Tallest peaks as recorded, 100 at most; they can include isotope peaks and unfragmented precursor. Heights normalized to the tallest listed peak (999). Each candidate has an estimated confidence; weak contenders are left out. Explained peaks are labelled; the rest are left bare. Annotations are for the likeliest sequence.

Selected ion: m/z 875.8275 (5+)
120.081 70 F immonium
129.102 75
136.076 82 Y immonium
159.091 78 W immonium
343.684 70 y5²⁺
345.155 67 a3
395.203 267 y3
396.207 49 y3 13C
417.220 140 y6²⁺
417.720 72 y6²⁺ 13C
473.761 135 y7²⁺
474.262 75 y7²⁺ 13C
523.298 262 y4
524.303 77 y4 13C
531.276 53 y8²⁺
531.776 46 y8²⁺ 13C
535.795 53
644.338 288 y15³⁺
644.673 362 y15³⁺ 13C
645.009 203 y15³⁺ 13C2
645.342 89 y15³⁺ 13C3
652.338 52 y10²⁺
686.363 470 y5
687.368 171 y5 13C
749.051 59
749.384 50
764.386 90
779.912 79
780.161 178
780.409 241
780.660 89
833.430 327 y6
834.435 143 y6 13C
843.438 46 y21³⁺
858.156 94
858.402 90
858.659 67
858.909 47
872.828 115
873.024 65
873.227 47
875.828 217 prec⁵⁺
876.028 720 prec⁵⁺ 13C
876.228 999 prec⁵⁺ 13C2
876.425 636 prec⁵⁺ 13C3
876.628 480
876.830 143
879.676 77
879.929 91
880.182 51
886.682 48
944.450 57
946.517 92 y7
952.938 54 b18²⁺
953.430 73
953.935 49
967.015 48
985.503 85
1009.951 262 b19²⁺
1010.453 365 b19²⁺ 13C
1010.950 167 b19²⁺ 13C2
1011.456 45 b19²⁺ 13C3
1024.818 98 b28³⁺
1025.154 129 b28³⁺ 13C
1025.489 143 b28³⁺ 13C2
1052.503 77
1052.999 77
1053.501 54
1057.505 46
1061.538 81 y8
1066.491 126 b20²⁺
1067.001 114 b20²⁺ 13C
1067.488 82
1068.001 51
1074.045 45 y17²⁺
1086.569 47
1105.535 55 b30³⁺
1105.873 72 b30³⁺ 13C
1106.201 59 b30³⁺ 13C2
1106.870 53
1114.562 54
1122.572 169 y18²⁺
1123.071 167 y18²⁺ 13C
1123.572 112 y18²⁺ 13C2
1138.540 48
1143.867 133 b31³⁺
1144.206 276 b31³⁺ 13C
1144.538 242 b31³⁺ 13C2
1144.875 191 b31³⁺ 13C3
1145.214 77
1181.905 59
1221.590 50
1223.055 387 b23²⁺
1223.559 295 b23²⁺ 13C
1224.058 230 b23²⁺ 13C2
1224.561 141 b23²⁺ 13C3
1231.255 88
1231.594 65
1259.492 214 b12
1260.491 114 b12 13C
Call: [Acetyl]-SGWADERGGEGDGRIYVGNLPTDVREKDLEDLFYKYGR
Match confidence: fairly confident, 90%
Mods: acetylation on the N-terminus
Elemental formula: C192H288N54O64
Precursor mass error: +1.6 ppm
Source protein: Serine/arginine-rich splicing factor 9 (SRSF9, Q13242)

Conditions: The sample comes from Homo sapiens. Experimental condition: clinical group: histologically normal; time: fetal; material: ovary; extract: basic reversed-phase peptide fractionation; method: basic reversed-phase fractionation, LTQ Orbitrap Elite; fraction: 16. The proteins were cleaved with trypsin. Fragmentation used: HCD.